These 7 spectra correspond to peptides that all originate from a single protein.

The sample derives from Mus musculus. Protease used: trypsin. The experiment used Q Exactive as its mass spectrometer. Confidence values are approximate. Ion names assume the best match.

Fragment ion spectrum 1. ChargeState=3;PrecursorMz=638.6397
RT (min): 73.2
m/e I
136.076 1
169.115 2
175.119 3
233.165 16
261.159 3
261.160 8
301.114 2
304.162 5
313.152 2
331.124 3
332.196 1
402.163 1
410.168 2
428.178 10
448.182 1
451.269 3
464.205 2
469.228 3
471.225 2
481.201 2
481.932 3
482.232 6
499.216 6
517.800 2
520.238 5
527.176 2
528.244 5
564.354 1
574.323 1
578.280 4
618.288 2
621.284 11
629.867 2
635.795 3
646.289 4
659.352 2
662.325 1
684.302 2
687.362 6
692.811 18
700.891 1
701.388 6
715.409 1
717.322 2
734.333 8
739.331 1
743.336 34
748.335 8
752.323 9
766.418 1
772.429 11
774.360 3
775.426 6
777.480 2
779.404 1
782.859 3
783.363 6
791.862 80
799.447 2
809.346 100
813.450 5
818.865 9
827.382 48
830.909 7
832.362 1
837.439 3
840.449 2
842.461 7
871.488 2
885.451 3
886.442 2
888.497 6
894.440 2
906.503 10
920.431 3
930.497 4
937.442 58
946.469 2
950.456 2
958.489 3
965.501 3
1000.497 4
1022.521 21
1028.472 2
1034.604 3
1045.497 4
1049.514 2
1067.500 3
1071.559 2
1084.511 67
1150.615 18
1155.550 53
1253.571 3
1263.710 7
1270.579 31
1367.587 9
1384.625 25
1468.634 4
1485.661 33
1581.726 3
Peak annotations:
175.119	y1 +R
304.162	y2 +E
520.238	y4 +SE
621.284	y5 +T
752.323	y6 +M
809.346	y7 +G
937.442	y8 +K
469.228	y8++
1084.511	y9 +F
1155.550	y10 +A
578.280	y10++
1270.579	y11 +D
635.795	y11++
1384.625	y12 +N
692.811	y12++
1485.661	y13 +T
743.336	y13++
791.862	y14++ +P
528.244	y14+++
827.382	y15++ +A
261.160	b2 +LF
332.196	b3 +A
1367.587	y12-NH3
684.302	y12-NH3++
1468.634	y13-NH3
734.333	y13-H2O++
782.859	y14-H2O++
818.865	y15-NH3++
233.165	a2
301.114	int. NDA
313.152	int. PTN
331.124	int. TND
402.163	int. TNDA
428.178	int. PTND
448.182	int. NDAF
499.216	int. PTNDA
783.363	y14-H2O++ isotope
First choice: LFAPTNDAFKGMTSEER
Conf.: secure, 99%

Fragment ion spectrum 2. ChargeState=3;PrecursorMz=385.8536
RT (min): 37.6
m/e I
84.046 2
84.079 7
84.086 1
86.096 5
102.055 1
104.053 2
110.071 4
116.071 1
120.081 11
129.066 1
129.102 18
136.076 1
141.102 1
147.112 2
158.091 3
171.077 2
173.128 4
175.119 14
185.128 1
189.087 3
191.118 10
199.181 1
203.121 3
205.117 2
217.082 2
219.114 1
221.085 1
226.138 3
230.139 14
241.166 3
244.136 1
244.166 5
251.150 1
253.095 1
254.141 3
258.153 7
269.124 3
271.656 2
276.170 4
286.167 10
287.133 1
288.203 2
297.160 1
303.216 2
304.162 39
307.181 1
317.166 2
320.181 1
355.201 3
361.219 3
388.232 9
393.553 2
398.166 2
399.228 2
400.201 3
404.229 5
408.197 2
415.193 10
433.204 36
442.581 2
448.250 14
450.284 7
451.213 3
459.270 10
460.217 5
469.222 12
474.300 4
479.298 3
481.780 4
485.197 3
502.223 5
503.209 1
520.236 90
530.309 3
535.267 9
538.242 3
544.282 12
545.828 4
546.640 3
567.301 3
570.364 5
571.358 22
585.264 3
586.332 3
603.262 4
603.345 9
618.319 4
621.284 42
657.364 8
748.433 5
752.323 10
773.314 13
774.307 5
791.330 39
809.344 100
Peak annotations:
175.119	y1 +R
304.162	y2 +E
433.204	y3 +E
520.236	y4 +S
621.284	y5 +T
752.323	y6 +M
809.344	y7 +G
469.222	y8++ +K
219.114	b2 +AF
404.229	b4 +KG
535.267	b5 +M
158.091	y1-NH3
287.133	y2-NH3
415.193	y3-H2O
502.223	y4-H2O
503.209	y4-NH3
791.330	y7-H2O
460.217	y8-H2O++
191.118	a2
171.077	int. TS-H2O
189.087	int. TS
217.082	int. SE
276.170	int. FK
317.166	int. KGM
102.055	imm(E)
104.053	imm(M)
120.081	imm(F)
First choice: AFKGMTSEER
Conf.: secure, 99%

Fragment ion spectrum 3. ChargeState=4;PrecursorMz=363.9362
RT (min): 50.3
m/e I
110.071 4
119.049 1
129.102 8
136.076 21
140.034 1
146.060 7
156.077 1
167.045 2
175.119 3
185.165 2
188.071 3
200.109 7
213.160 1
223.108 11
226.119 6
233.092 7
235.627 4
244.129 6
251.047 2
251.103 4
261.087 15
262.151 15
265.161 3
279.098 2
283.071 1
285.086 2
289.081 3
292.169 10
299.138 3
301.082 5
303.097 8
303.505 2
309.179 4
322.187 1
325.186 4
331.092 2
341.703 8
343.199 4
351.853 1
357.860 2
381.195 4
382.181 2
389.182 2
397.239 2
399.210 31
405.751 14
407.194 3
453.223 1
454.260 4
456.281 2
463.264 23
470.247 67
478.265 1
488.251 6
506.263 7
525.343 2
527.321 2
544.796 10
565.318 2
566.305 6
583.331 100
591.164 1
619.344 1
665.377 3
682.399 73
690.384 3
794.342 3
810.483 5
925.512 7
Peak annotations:
175.119	y1 +R
262.151	y2 +S
399.210	y3 +H
200.109	y3++
470.247	y4 +A
235.627	y4++
583.331	y5 +L
292.169	y5++
682.399	y6 +V
341.703	y6++
405.751	y7++ +K
463.264	y8++ +D
309.179	y8+++
544.796	y9++ +Y
381.195	y3-H2O
382.181	y3-NH3
453.223	y4-NH3
565.318	y5-H2O
566.305	y5-NH3
665.377	y6-NH3
397.239	y7-NH3++
454.260	y8-H2O++
185.165	int. VL-CO
213.160	int. VL
223.108	int. SY-CO
233.092	int. SY-H2O
244.129	int. DK
251.103	int. SY
279.098	int. YD
322.187	int. LAH
343.199	int. DKV
407.194	int. YDK
456.281	int. DKVL
506.263	int. YDKV
110.071	imm(H)
136.076	imm(Y)
First choice: NSYYDKVLAHSR
Conf.: secure, 99%

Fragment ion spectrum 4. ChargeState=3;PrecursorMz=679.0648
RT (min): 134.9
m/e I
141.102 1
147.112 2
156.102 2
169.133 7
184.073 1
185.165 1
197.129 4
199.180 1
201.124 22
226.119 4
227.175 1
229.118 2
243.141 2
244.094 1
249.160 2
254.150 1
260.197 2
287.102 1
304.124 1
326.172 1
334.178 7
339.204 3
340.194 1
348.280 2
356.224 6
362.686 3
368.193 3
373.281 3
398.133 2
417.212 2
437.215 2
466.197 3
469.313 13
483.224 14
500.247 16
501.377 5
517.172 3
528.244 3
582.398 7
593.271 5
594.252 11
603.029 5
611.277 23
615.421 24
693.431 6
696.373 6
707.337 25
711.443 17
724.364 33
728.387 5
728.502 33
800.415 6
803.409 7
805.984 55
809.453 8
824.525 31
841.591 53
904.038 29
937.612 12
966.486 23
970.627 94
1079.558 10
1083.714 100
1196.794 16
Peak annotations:
147.112	y1 +K
260.197	y2 +I
373.281	y3 +L
501.377	y4 +K
615.421	y5 +N
728.502	y6 +L
841.591	y7 +L
970.627	y8 +E
1083.714	y9 +L
1196.794	y10 +L
805.984	y14++
904.038	y16++ +PV
603.029	y16+++
229.118	b2 +DI
326.172	b3 +P
711.443	y12-H2O++
201.124	a2
169.133	int. PV-CO
197.129	int. PV
199.180	int. LL-CO
227.175	int. LL
244.094	int. DQ
254.150	int. PVG
368.193	int. PVGN
469.313	int. LLNK
611.277	int. PVGNDQ
First choice: DIPVGNDQLLELLNKLIK
Conf.: secure, 99%

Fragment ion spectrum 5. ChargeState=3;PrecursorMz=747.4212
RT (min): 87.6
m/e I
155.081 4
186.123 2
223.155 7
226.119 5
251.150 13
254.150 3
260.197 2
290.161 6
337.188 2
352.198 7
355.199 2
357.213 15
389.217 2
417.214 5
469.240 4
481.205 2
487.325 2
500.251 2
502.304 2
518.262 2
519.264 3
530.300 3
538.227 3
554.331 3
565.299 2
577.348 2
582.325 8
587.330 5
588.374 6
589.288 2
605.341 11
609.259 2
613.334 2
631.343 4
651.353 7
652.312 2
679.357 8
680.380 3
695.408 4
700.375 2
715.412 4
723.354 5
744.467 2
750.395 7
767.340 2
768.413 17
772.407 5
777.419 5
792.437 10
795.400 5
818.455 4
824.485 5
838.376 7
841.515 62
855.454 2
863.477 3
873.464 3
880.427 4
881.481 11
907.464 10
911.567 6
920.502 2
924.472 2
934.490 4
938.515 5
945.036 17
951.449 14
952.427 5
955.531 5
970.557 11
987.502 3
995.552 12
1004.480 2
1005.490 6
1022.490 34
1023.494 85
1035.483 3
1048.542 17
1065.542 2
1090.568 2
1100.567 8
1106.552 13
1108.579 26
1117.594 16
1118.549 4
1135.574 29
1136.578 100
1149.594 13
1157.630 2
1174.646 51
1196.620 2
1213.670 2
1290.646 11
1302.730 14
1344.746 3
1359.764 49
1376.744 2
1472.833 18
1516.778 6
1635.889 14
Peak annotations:
260.197	y2 +LK
487.325	y4 +NI
588.374	y5 +T
744.467	y7 +GV
841.515	y8 +P
970.557	y9 +E
1174.646	y11 +GF
1302.730	y12 +K
1359.764	y13 +G
680.380	y13++
1472.833	y14 +I
1635.889	y15 +Y
818.455	y15++
945.036	y18++ +PGV
995.552	y19++ +T
251.150	b2 +HL
352.198	b3 +T
605.341	b6 +PGV
768.413	b7 +Y
881.481	b8 +I
938.515	b9 +G
700.375	b13++
777.419	b15++ +PG
934.490	b18++ +VTN
824.485	y8-NH3
1157.630	y11-NH3
587.330	b6-H2O
750.395	b7-H2O
863.477	b8-H2O
920.502	b9-H2O
223.155	a2
577.348	a6
254.150	int. PGV
355.199	int. TPGV
417.214	int. PGVY
469.240	int. PGVTN
530.300	int. PGVYI
582.325	int. PGVTNI
First choice: HLTPGVYIGKGFEPGVTNILK
Conf.: secure, 99%

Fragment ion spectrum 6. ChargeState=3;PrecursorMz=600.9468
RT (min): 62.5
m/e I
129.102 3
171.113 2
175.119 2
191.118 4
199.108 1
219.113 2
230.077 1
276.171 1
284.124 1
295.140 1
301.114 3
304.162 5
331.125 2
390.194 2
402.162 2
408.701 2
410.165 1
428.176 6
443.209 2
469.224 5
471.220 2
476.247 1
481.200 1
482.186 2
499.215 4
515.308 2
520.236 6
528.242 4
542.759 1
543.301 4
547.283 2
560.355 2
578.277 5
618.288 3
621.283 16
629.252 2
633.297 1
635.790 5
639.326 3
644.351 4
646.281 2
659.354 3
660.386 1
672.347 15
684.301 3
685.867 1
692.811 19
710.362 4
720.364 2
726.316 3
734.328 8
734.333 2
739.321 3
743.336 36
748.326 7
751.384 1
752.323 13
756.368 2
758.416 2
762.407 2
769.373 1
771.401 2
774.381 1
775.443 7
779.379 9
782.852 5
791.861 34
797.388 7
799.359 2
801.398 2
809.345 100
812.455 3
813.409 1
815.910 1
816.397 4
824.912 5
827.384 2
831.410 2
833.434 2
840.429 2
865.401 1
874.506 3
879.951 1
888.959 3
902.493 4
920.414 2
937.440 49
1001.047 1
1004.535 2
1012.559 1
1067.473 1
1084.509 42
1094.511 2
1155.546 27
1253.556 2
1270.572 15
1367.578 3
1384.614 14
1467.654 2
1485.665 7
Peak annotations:
175.119	y1 +R
304.162	y2 +E
520.236	y4 +SE
621.283	y5 +T
752.323	y6 +M
809.345	y7 +G
937.440	y8 +K
469.224	y8++
1084.509	y9 +F
542.759	y9++
1155.546	y10 +A
578.277	y10++
1270.572	y11 +D
635.790	y11++
1384.614	y12 +N
692.811	y12++
1485.665	y13 +T
743.336	y13++
791.861	y14++ +P
528.242	y14+++
827.384	y15++ +A
219.113	b2 +FA
646.281	b6
920.414	y8-NH3
1067.473	y9-NH3
1253.556	y11-NH3
1367.578	y12-NH3
684.301	y12-NH3++
1467.654	y13-H2O
782.852	y14-H2O++
629.252	b6-NH3
191.118	a2
618.288	a6
171.113	int. PT-CO
199.108	int. PT
230.077	int. ND
276.171	int. FK
301.114	int. NDA
331.125	int. TND
402.162	int. TNDA
428.176	int. PTND
499.215	int. PTNDA
First choice: FAPTNDAFKGMTSEER
Conf.: secure, 99%

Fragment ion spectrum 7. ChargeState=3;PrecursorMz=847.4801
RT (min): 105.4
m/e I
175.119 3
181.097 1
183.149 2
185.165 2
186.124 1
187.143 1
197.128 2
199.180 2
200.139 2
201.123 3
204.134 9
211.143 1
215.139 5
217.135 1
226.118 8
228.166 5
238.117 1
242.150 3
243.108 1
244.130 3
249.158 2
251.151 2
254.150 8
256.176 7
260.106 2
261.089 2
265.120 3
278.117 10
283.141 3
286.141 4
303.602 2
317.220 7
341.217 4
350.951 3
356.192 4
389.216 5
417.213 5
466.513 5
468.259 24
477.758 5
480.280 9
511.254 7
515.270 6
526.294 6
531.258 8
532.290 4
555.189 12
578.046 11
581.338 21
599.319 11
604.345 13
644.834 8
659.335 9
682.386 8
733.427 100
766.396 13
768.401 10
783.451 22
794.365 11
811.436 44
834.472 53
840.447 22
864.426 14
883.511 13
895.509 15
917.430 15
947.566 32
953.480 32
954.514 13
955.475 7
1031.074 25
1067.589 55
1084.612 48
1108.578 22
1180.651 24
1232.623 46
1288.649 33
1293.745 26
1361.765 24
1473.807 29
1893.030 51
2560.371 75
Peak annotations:
204.134	y2 +GK
317.220	y3 +I
480.280	y4 +Y
733.427	y7 +PGV
834.472	y8 +T
947.566	y9 +L
1084.612	y10 +H
286.141	b3 +IGD
599.319	b6 +KNA
840.447	b8 +LQ
954.514	b9 +N
477.758	b9++
1067.589	b10 +I
1180.651	b11 +I
1293.745	b12 +L
1031.074	b19++
186.124	y2-H2O
511.254	b5-NH3
895.509	b16-H2O++
254.150	int. PGV
341.217	int. NII
356.192	int. LQN
417.213	int. PGVY
First choice: IGDKNALQNIILYHLTPGVYIGK
Conf.: secure, 99%

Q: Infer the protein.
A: Periostin (Postn, Q62009).

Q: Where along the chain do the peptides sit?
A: NSYYDKVLAHSR (24-35), LFAPTNDAFKGMTSEER (535-551), FAPTNDAFKGMTSEER (536-551), AFKGMTSEER (542-551), IGDKNALQNIILYHLTPGVYIGK (555-577), HLTPGVYIGKGFEPGVTNILK (568-588), DIPVGNDQLLELLNKLIK (634-651).

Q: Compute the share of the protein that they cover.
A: Coverage = 81/838 residues = 10%.